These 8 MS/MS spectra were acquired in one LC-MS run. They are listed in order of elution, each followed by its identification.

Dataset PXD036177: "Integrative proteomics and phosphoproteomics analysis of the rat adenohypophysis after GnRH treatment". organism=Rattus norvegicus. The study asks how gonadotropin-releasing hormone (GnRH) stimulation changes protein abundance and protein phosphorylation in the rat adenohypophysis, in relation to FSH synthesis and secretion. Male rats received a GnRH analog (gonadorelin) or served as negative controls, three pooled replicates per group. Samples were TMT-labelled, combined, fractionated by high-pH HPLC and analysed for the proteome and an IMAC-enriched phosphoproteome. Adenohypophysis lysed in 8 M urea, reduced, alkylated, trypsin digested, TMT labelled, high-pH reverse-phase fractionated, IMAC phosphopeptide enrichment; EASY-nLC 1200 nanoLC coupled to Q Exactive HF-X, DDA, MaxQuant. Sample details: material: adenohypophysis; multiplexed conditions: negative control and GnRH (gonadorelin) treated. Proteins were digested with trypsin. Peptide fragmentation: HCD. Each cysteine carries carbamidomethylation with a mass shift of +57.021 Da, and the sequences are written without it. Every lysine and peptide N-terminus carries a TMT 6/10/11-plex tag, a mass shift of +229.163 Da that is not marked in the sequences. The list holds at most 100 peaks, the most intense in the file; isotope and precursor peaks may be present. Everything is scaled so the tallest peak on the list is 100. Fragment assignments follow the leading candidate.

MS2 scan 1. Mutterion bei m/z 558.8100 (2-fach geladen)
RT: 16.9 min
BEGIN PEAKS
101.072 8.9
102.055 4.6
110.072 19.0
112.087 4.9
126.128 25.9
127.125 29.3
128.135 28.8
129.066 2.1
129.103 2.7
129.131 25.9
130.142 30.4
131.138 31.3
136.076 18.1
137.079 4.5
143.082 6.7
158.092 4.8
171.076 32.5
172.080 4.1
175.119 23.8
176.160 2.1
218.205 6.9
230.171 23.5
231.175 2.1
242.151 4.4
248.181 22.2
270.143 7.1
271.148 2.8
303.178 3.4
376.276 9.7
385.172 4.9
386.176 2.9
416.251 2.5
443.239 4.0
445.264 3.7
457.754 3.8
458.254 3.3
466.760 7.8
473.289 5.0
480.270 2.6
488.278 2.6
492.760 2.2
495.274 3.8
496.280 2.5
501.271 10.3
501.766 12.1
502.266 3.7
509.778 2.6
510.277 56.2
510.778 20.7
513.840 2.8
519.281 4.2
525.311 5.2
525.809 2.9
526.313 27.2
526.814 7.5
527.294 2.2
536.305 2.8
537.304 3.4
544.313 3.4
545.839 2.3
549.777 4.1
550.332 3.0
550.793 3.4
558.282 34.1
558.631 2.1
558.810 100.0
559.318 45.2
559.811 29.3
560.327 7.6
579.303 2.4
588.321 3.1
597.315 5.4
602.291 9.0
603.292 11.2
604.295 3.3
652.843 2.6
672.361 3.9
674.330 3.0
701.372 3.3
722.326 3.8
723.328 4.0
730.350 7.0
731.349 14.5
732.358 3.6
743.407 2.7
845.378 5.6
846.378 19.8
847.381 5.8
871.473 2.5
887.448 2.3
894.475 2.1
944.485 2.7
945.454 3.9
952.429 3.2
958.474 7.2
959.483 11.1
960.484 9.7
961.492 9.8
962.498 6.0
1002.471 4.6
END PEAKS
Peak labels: 175.12 y1; 701.37 y6; 416.25 b1; 544.31 b2; 672.36 b3; 743.41 b4; 871.47 b5; 158.09 y1-NH3; 527.29 b2-NH3; 558.81 precursor(2+); 101.07 imm. Q; 112.09 imm. R-NH3; 230.17 whole tag; 126.13 tag reporter; 127.13 tag reporter; 128.14 tag reporter; 129.13 tag reporter; 130.14 tag reporter; 131.14 tag reporter; 231.18 whole tag 13C
Top hit: WQQAQAR
P(correct): 0.90
Mods: only the fixed ones
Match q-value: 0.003
Source protein: Bridge-like lipid transfer protein family member 3A (Bltp3a, A0A8I5ZTR4)
Position in protein: 732-738
Species: Rattus norvegicus

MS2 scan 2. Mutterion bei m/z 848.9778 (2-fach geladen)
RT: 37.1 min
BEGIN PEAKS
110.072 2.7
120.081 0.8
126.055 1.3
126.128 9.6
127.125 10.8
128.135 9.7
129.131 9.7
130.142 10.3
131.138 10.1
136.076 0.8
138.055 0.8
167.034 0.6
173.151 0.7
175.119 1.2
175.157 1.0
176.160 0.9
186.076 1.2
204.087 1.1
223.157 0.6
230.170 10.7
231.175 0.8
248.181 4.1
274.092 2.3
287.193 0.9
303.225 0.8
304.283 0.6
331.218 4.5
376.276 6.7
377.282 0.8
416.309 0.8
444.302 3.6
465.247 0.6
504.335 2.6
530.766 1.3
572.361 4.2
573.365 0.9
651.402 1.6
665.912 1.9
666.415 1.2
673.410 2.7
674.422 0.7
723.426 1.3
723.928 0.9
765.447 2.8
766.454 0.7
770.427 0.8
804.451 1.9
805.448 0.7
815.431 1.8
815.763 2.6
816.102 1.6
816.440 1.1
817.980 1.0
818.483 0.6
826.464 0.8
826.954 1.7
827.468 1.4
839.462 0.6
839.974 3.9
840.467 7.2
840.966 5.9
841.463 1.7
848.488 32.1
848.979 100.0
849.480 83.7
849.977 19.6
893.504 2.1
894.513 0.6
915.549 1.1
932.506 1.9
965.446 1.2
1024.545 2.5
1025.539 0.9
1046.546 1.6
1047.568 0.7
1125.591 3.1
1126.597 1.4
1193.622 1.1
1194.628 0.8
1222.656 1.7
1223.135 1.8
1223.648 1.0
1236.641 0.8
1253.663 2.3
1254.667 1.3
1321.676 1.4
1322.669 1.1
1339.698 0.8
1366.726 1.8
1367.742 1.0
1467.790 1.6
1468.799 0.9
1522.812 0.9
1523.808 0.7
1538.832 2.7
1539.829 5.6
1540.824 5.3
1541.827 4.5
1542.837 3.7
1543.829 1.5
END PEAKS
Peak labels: 376.28 y1; 504.34 y2; 651.40 y3; 765.45 y4; 893.50 y5; 1024.55 y6; 1125.59 y7; 1253.66 y8; 1366.73 y9; 331.22 b1; 444.30 b2; 572.36 b3; 673.41 b4; 804.45 b5; 932.51 b6; 1046.55 b7; 1193.62 b8; 1321.68 b9; 303.23 a1; 416.31 a2; 839.97 precursor-H2O(2+); 840.47 precursor-NH3(2+); 848.98 precursor(2+); 120.08 imm. F; 230.17 whole tag; 126.13 tag reporter; 127.13 tag reporter; 128.14 tag reporter; 129.13 tag reporter; 130.14 tag reporter; 131.14 tag reporter; 231.18 whole tag 13C; 377.28 y1 13C; 573.37 b3 13C; 766.45 y4 13C; 805.45 b5 13C; 840.97 precursor-NH3(2+) 13C; 841.46 precursor-NH3(2+) 13C2; 849.48 precursor(2+) 13C; 849.98 precursor(2+) 13C2; 894.51 y5 13C; 1126.60 y7 13C; 1194.63 b8 13C; 1254.67 y8 13C; 1322.67 b9 13C
Top hit: TLQTMQNFQK
P(correct): 0.99
Mods: only the fixed ones
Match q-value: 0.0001
Source protein: Charged multivesicular body protein 2B (Chmp2b, A0A8I6AB52)
Position in protein: 137-146
Species: Rattus norvegicus

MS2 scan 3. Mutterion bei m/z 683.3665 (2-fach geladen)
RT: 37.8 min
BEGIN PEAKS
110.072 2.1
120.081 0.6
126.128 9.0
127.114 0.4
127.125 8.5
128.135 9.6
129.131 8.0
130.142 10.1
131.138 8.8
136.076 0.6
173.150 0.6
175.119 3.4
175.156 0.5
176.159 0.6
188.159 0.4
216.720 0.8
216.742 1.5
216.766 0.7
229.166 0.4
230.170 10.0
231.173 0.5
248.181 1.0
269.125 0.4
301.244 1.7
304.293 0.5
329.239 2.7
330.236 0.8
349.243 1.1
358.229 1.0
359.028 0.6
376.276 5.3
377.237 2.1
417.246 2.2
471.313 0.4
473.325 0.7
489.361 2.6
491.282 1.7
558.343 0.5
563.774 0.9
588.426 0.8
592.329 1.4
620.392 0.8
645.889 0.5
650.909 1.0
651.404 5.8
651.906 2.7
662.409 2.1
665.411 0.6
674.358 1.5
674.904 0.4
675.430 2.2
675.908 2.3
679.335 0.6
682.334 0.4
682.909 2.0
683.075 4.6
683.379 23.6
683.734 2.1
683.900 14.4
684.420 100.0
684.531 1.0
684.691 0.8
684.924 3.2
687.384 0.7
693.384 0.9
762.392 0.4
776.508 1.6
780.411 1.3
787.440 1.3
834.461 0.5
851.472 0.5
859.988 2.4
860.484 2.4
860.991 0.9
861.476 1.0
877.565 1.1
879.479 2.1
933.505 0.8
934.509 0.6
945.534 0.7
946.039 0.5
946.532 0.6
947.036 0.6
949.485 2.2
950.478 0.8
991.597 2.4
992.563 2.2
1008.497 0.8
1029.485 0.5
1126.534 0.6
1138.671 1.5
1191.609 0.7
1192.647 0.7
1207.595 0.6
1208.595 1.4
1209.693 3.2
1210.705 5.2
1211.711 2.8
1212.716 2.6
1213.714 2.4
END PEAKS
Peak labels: 175.12 y1; 417.25 y3; 679.34 y5; 1008.50 y8; 358.23 b1; 471.31 b2; 558.34 b3; 687.38 b4; 834.46 b5; 949.49 b6; 1191.61 b8; 330.24 a1; 674.36 precursor-H2O(2+); 120.08 imm. F; 230.17 whole tag; 126.13 tag reporter; 127.13 tag reporter; 128.14 tag reporter; 129.13 tag reporter; 130.14 tag reporter; 131.14 tag reporter; 231.17 whole tag 13C
Top hit: QLSEFDIER
P(correct): 0.90
Mods: only the fixed ones
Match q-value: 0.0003
Source protein: CTTNBP2 N-terminal like (Cttnbp2nl, A0ABK0LXY2)
Position in protein: 276-284
Species: Rattus norvegicus

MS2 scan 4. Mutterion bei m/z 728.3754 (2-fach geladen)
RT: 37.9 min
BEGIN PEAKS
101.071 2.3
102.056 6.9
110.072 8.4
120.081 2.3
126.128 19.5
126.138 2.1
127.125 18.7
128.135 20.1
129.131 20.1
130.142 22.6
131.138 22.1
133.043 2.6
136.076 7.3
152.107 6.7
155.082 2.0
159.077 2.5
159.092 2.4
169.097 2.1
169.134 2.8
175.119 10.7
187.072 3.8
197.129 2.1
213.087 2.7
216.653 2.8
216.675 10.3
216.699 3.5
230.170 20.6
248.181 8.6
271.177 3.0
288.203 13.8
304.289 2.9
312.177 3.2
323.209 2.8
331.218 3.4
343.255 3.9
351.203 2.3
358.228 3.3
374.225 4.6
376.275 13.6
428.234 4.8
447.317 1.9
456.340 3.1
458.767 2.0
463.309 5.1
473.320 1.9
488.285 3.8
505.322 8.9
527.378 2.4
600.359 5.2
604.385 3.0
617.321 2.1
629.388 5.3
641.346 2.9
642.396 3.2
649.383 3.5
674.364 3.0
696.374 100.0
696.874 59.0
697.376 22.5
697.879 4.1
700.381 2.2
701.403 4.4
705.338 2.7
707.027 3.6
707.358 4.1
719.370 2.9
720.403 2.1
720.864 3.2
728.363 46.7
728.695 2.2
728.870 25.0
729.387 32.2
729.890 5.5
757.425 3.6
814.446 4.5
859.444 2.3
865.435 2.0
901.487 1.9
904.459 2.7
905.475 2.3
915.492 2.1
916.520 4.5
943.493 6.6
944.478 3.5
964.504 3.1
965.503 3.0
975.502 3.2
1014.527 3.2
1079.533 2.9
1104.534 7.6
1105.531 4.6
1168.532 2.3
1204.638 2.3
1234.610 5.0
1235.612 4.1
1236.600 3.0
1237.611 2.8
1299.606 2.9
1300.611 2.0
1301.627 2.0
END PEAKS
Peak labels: 175.12 y1; 288.20 y2; 488.29 y4; 617.32 y5; 865.44 y7; 964.50 y8; 1079.53 y9; 1168.53 b8; 271.18 y2-NH3; 428.23 b2-CH4SO; 904.46 b6-CH4SO; 975.50 b7-CH4SO; 1104.53 b8-CH4SO; 696.37 precursor-CH4SO(2+); 719.37 precursor-H2O(2+); 102.06 imm. E; 120.08 imm. F; 230.17 whole tag; 126.13 tag reporter; 127.13 tag reporter; 128.14 tag reporter; 129.13 tag reporter; 130.14 tag reporter; 131.14 tag reporter; 696.87 precursor-CH4SO(2+) 13C; 697.38 precursor-CH4SO(2+) 13C2; 697.88 precursor-CH4SO(2+) 13C3; 965.50 y8 13C; 1105.53 b8-CH4SO 13C
Top hit: M[+15.9949]DVFTEAELR
P(correct): 0.90
Mods: oxidation on M1
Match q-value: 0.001

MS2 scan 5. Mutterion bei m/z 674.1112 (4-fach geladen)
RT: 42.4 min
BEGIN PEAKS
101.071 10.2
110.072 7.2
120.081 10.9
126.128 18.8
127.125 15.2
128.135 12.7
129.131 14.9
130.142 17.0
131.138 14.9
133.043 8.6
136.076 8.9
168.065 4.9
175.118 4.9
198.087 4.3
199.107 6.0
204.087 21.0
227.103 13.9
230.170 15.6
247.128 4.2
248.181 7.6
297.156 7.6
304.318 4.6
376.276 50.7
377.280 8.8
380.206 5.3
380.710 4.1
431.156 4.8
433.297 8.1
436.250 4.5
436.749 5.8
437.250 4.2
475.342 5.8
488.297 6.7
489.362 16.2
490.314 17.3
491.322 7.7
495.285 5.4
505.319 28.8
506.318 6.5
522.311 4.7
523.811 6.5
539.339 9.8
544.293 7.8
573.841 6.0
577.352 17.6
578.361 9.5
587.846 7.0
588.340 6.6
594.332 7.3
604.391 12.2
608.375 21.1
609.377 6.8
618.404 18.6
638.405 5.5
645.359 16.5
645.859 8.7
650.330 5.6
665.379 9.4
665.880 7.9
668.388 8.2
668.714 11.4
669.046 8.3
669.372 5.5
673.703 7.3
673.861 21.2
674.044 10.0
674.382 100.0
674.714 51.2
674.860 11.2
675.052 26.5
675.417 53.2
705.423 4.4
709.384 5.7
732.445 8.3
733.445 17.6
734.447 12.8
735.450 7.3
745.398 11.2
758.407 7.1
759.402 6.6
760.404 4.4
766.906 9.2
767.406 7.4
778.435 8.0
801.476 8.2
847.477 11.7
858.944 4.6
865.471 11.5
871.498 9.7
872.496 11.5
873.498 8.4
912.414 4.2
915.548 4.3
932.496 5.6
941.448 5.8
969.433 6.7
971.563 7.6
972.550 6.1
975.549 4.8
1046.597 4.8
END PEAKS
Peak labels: 376.28 y1; 505.32 y2; 618.40 y3; 778.44 y4; 865.47 y5; 495.29 b2; 608.38 b3; 705.42 b4; 915.55 b6; 522.31 b7(2+); 665.38 b10(2+); 745.40 b11(2+); 488.30 y2-NH3; 101.07 imm. Q; 110.07 imm. H; 133.04 imm. C(cam); 230.17 whole tag; 126.13 tag reporter; 127.13 tag reporter; 128.14 tag reporter; 129.13 tag reporter; 130.14 tag reporter; 131.14 tag reporter; 377.28 y1 13C; 506.32 y2 13C; 609.38 b3 13C; 665.88 b10(2+) 13C
Top hit: HQLPPLQTNACPELSCLEK
P(correct): 0.99
Mods: only the fixed ones
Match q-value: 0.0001
Source protein: Protein HEXIM1 (Hexim1, Q5M9G1)
Position in protein: 69-87
Species: Rattus norvegicus

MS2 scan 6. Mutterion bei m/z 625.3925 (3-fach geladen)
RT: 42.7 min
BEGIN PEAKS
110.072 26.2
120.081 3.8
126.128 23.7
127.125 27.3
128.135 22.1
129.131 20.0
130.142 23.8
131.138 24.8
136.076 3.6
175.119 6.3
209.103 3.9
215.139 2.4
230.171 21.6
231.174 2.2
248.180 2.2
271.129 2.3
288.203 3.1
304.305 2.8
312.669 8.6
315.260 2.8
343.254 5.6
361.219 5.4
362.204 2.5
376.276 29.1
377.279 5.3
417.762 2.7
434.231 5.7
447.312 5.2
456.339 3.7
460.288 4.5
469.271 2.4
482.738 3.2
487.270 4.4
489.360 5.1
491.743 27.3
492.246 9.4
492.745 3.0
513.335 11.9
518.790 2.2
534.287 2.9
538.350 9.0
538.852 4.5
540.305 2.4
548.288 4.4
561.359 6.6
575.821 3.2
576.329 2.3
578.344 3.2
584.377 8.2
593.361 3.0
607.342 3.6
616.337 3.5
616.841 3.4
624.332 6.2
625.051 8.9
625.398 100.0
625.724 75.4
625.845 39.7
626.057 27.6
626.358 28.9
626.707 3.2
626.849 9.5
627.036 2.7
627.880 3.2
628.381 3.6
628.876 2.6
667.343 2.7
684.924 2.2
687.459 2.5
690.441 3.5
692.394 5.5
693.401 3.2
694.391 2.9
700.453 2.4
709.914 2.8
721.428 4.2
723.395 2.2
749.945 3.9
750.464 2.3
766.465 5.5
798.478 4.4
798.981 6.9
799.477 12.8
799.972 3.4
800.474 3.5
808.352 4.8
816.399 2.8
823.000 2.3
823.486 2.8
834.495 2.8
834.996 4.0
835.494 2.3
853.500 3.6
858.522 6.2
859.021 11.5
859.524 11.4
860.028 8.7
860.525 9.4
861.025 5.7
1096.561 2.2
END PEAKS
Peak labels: 376.28 y1; 538.35 y5(2+); 709.91 y8(2+); 766.47 y9(2+); 343.25 b1; 456.34 b2; 799.48 b5; 749.95 b9(2+); 315.26 a1; 230.17 whole tag; 126.13 tag reporter; 127.13 tag reporter; 128.14 tag reporter; 129.13 tag reporter; 130.14 tag reporter; 131.14 tag reporter; 231.17 whole tag 13C; 377.28 y1 13C; 538.85 y5(2+) 13C; 800.47 b5 13C
Top hit: LLVEDLNKDK
P(correct): 0.99
Mods: only the fixed ones
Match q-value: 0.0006
Source protein: Solute carrier family 39 member 10 (Slc39a10, D4A517)
Position in protein: 395-404
Species: Rattus norvegicus

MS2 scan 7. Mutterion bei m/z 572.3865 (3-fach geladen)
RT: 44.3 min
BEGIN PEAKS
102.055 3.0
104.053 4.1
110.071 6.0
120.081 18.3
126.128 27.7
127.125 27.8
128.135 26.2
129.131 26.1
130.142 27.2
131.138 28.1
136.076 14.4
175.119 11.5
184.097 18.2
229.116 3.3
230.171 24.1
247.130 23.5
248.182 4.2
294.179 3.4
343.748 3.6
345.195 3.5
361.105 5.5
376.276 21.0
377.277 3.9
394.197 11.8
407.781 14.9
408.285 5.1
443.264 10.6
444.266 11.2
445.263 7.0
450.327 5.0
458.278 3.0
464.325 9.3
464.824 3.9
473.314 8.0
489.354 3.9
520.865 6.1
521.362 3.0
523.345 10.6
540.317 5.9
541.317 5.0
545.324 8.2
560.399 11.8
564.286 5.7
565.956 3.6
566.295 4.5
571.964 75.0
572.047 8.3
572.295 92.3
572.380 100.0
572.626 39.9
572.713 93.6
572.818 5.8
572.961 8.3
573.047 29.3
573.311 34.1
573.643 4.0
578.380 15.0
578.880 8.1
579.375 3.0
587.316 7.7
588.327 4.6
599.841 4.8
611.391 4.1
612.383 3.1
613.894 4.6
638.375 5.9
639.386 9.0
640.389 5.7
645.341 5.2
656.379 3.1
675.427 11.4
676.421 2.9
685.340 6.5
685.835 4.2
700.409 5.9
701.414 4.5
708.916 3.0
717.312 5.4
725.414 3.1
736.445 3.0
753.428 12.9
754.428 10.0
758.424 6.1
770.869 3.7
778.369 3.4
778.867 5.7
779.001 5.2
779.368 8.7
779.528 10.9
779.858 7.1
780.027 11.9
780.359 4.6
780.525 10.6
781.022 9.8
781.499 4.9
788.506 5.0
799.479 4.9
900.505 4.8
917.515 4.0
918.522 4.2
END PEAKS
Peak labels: 376.28 y1; 489.35 y2; 560.40 y3; 675.43 y4; 788.51 y5; 343.75 b2(2+); 407.78 b3(2+); 464.33 b4(2+); 520.87 b5(2+); 578.38 b6(2+); 613.89 b7(2+); 572.38 precursor(3+); 230.17 whole tag; 126.13 tag reporter; 127.13 tag reporter; 128.14 tag reporter; 129.13 tag reporter; 130.14 tag reporter; 131.14 tag reporter; 377.28 y1 13C; 408.29 b3(2+) 13C; 464.82 b4(2+) 13C; 521.36 b5(2+) 13C; 572.71 precursor(3+) 13C; 573.05 precursor(3+) 13C2; 578.88 b6(2+) 13C
Top hit: KVQLIDALK
P(correct): 0.99
Mods: only the fixed ones
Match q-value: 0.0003

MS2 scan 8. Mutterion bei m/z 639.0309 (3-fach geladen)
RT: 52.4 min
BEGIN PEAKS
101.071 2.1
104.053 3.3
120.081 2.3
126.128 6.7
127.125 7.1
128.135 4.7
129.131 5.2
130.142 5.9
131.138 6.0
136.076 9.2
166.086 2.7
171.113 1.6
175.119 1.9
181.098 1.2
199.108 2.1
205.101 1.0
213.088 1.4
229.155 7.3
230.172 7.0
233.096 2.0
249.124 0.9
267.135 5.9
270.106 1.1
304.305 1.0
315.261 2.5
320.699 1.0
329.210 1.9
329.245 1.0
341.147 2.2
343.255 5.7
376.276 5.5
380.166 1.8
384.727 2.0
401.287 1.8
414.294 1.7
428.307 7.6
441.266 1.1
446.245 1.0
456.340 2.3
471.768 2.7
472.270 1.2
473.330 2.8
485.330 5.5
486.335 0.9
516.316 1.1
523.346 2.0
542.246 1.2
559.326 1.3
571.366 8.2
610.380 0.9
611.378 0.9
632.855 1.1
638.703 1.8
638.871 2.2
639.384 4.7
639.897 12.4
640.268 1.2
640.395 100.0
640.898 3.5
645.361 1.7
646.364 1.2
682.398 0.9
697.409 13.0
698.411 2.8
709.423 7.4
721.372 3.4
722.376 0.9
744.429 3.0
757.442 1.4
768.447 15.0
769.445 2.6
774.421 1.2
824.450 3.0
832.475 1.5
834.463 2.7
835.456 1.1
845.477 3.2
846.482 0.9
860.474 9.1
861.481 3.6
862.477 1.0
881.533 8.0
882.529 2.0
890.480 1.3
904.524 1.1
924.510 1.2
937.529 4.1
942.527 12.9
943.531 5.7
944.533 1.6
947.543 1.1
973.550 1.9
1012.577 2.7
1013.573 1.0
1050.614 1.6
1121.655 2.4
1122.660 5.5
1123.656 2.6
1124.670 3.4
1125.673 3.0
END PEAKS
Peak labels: 175.12 y1; 401.29 y3; 516.32 y4; 645.36 y5; 744.43 y6; 845.48 y7; 942.53 y8; 471.77 y8(2+); 343.26 b1; 414.29 b2; 485.33 b3; 697.41 b5; 860.47 b6; 973.55 b7; 924.51 y8-H2O; 315.26 a1; 832.48 a6; 542.25 internal PTVED; 136.08 imm. Y; 230.17 whole tag; 126.13 tag reporter; 127.13 tag reporter; 128.14 tag reporter; 129.13 tag reporter; 130.14 tag reporter; 131.14 tag reporter; 472.27 y8(2+) 13C; 486.34 b3 13C; 646.36 y5 13C; 698.41 b5 13C; 846.48 y7 13C; 861.48 b6 13C; 862.48 b6 13C2; 943.53 y8 13C; 944.53 y8 13C2
Top hit: IAAPDYIPTVEDILR
P(correct): 0.99
Mods: only the fixed ones
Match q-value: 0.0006
Source protein: Guanine nucleotide-binding protein G(z) subunit alpha (Gnaz, P19627)
Position in protein: 163-177
Species: Rattus norvegicus